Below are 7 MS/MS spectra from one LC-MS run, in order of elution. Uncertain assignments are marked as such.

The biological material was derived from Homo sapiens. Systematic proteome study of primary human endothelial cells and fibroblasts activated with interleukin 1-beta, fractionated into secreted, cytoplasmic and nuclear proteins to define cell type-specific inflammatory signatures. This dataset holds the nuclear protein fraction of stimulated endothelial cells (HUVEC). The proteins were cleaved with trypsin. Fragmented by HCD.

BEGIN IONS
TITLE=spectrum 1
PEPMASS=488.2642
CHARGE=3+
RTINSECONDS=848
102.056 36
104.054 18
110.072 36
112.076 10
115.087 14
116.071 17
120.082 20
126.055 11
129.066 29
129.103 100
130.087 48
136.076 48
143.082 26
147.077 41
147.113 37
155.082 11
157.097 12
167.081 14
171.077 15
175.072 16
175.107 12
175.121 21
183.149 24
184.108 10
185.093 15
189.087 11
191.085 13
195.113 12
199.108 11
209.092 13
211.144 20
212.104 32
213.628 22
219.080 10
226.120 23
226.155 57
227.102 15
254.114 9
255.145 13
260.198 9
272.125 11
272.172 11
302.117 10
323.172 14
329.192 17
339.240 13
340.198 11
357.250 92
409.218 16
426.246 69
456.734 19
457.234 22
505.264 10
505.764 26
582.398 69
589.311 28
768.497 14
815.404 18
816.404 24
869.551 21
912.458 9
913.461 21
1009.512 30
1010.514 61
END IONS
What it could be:
#1 IPN[Deamidated]KPPPEYPGPR	moderate, 70%
#2 IPNKPPPEYPGPR selected as M+1	very low, 30%
Fragment annotation, taking the likeliest candidate:
102.056	Imm-E
136.076	Imm-Y
175.121	y1
183.149	a2
211.144	b2
213.628	y4++
255.145	y2-NH3
272.172	y2
329.192	y3
409.218	y4-NH3
426.246	y4
456.734	y8++
457.234	y8++ isotope
505.264	y9++
589.311	y5
815.404	y7
912.458	y8
1009.512	y9

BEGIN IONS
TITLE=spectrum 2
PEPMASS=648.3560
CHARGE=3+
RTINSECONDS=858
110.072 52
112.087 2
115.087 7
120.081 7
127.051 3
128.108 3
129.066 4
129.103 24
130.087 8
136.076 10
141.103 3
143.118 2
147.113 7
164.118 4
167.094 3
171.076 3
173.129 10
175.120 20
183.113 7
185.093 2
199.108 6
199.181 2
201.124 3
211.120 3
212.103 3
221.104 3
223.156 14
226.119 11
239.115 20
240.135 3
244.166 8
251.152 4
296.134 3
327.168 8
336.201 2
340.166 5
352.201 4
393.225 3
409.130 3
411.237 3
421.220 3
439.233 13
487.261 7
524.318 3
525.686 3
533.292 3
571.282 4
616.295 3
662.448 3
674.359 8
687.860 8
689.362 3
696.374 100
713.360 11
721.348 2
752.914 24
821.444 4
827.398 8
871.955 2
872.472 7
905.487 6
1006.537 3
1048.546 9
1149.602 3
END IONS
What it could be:
#1 VTTHIPQTPVRPETPNR	very high, 99%
Modified residues: none; Precursor error: +4.0 ppm; Order not fixed by the main ion series: V1-T2, P6-T8, P9-R11, T14-N16
Fragment annotation:
110.072	Imm-H
112.087	Imm-R-NH3
173.129	a2
175.120	y1
183.113	b2-H2O
199.108	int TP
201.124	b2
211.120	int TH-CO
212.103	int PN
221.104	int TH-H2O
223.156	int HI-CO
226.119	int PQ
239.115	int TH
251.152	int HI
327.168	int PQT
411.237	a4
421.220	b4-H2O
439.233	b4
487.261	y4
533.292	y9++
616.295	y5
687.860	y12-NH3++
696.374	y12++
713.360	y6
752.914	y13++
821.444	y14++
871.955	y15++
1048.546	y9-NH3
1149.602	y10-NH3

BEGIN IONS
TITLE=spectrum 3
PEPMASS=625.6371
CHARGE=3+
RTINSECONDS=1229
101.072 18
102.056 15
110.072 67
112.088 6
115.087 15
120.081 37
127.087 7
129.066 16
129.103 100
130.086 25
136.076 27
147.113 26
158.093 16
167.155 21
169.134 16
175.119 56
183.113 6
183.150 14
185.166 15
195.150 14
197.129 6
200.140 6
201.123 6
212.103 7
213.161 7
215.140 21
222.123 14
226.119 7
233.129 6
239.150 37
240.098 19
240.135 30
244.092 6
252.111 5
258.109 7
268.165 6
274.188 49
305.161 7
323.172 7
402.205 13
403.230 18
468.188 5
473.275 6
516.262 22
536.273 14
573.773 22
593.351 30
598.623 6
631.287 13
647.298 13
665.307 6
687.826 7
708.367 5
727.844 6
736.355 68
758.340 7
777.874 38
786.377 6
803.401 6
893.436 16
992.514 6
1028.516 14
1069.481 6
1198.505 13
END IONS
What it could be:
#1 QKM[Oxidation]PLDDLDREDEVR	very high, 99%
Modified residues: oxidation on M3; Precursor error: +2.9 ppm; Order not fixed by the main ion series: Q1-M3, L8-D9, E11-D12
Fragment annotation:
101.072	a1
102.056	Imm-E
112.088	Imm-R-NH3
158.093	y1-NH3
175.119	y1
239.150	b2-H2O
240.135	b2-NH3
274.188	y2
402.205	y6++
403.230	y3
516.262	y8++
573.773	y9++
631.287	y10++
647.298	y5
687.826	y11++
736.355	y12++
786.377	y6-NH3
803.401	y6

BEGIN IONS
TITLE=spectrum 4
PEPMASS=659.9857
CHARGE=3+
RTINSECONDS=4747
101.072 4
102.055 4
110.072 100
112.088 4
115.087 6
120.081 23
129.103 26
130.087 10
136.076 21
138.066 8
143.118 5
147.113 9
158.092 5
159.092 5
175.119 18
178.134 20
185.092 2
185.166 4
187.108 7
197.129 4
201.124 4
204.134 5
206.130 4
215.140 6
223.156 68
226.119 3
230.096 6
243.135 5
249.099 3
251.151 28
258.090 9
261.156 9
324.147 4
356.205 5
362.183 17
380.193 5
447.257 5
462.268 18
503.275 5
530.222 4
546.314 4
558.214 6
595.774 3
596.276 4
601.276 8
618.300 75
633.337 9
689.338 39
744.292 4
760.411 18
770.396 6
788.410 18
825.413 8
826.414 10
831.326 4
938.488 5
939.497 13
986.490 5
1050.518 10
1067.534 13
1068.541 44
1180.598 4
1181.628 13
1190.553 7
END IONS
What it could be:
#1 RAGAFDAVPC[Carbamidomethyl]YHWSVGGK	very high, 99%
Modified residues: carbamidomethylation on C10; Precursor error: +1.9 ppm; Order not fixed by the main ion series: R1-A4, P9-Y11, S14-V15
Fragment annotation:
110.072	Imm-H
112.088	Imm-R-NH3
120.081	Imm-F
129.103	y1-H2O
130.087	y1-NH3
136.076	Imm-Y
147.113	y1
159.092	Imm-W
187.108	y2-NH3
197.129	int VP
204.134	y2
230.096	int PC[Carbamidomethyl]-CO
243.135	b5-H2O++
258.090	int PC[Carbamidomethyl]
261.156	y3
324.147	int HW
356.205	b4
447.257	y5
503.275	b5
558.214	int PC[Carbamidomethyl]YH
595.774	y10++
596.276	y10++ isotope
601.276	b6-NH3
618.300	b6
633.337	y6
689.338	b7
744.292	int PC[Carbamidomethyl]YHW
760.411	a8
770.396	y7
788.410	b8
831.326	int PC[Carbamidomethyl]YHWS
1190.553	y10

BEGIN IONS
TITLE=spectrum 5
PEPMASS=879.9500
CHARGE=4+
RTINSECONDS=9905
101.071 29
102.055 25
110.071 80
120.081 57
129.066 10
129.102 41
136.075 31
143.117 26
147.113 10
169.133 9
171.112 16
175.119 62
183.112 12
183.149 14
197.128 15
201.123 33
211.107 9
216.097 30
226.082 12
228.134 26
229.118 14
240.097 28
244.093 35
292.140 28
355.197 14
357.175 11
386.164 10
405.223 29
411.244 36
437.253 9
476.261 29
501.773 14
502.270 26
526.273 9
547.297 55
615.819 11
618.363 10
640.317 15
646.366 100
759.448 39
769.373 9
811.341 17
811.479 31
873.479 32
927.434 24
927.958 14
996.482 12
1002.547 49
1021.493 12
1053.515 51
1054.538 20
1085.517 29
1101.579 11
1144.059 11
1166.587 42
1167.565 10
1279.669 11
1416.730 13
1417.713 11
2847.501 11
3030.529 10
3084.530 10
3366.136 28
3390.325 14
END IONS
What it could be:
#1 PGHLAAVINEVEVQQEQQEHLLGDLQNDVHR selected as M+1	moderate, 70%
Fragment annotation:
101.071	Imm-Q
102.055	Imm-E
110.071	Imm-H
143.117	int AV-CO
171.112	int AV
175.119	y1
201.123	int EV-CO
211.107	int EV-H2O
216.097	int NE-CO
226.082	int NE-H2O
228.134	int IN
229.118	int EV
244.093	int NE
292.140	b3
357.175	int INE
386.164	int QQE
405.223	b4
411.244	y3
437.253	b9++
476.261	b5
501.773	b10++
526.273	y4
547.297	b6
615.819	b12++
640.317	y5
646.366	b7
759.448	b8
873.479	b9
996.482	y8
1002.547	b10
1021.493	y17-NH3++
1053.515	y9
1085.517	y18-NH3++
1166.587	y10
1279.669	y11
1416.730	y12

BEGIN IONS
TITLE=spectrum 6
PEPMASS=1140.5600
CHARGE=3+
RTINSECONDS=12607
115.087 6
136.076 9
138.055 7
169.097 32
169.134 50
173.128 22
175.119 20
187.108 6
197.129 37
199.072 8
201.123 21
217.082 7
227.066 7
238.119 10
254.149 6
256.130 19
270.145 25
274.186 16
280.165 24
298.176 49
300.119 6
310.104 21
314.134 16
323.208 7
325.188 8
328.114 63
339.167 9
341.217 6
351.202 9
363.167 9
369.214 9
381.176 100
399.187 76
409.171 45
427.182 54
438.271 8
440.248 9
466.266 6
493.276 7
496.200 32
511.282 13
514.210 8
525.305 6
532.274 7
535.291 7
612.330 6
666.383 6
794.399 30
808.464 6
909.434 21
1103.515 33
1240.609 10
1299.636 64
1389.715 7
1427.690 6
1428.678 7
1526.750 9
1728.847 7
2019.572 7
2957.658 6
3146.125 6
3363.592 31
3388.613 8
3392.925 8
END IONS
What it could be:
#1 [Gln->pyro-Glu]-QDTVSEPVTPASLAALQSDVQPVGHDYVEEVR	high, 90%
Modified residues: cyclisation to pyroglutamate on the N-terminus; Precursor error: +1.6 ppm; Order not fixed by the main ion series: Q1-D2, E6-T9, P10-Q17, S18-D19, P22-V23, G24-H25, Y27-V28
Fragment annotation:
136.076	Imm-Y
175.119	y1
199.072	a2
227.066	b2
238.119	int PAS-H2O
254.149	int PVG
256.130	int PAS
270.145	int TPA
274.186	y2
280.165	int PVT-H2O
298.176	int PVT
300.119	a3
310.104	b3-H2O
314.134	int SEP
325.188	int VQP
328.114	b3
369.214	int VTPA
399.187	a4
409.171	b4-H2O
427.182	b4
440.248	int PASLA
466.266	int PVTPA
496.200	b5-H2O
514.210	b5
532.274	y4
794.399	y6
909.434	y7
1103.515	y9
1240.609	y23++
1299.636	y11
1427.690	y12
1526.750	y13
1728.847	y15

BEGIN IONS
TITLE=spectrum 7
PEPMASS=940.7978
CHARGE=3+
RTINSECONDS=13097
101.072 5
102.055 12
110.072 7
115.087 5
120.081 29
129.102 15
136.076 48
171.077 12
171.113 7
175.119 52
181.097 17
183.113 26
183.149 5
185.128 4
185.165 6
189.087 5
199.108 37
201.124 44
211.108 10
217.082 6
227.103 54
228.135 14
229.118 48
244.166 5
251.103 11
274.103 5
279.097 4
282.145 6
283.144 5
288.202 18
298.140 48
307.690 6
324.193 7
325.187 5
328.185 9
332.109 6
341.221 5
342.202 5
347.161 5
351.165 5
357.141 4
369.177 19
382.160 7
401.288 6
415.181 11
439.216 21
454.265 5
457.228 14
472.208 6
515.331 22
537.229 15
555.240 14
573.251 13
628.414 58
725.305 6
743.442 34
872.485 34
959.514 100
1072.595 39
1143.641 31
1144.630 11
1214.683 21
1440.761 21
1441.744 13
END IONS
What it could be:
#1 EVLDYSTPTTN[Deamidated]GTPEAALSEDINLIR	high, 95%
Modified residues: deamidation on N11; Precursor error: +0.1 ppm; Order not fixed by the main ion series: E1-V2, Y5-T13, P14-E15
Fragment annotation:
102.055	a1
136.076	Imm-Y
171.077	int ST-H2O
171.113	int TP-CO
175.119	y1
181.097	int TP-H2O
185.128	int AL
189.087	int ST
199.108	int TP
201.124	a2
211.108	b2-H2O
217.082	int TN[Deamidated]
227.103	int PE
228.135	int IN
229.118	b2
251.103	int YS
274.103	int TN[Deamidated]G
279.097	int DY
288.202	y2
298.140	int PEA
324.193	b3-H2O
328.185	int VLD
332.109	int SED
341.221	int INL
342.202	b3
369.177	int PEAA
401.288	y3
415.181	int PTTN[Deamidated]
439.216	b4-H2O
457.228	b4
515.331	y4
573.251	int PTTN[Deamidated]GT
628.414	y5
743.442	y6
872.485	y7
959.514	y8
1072.595	y9
1143.641	y10
1214.683	y11
1440.761	y13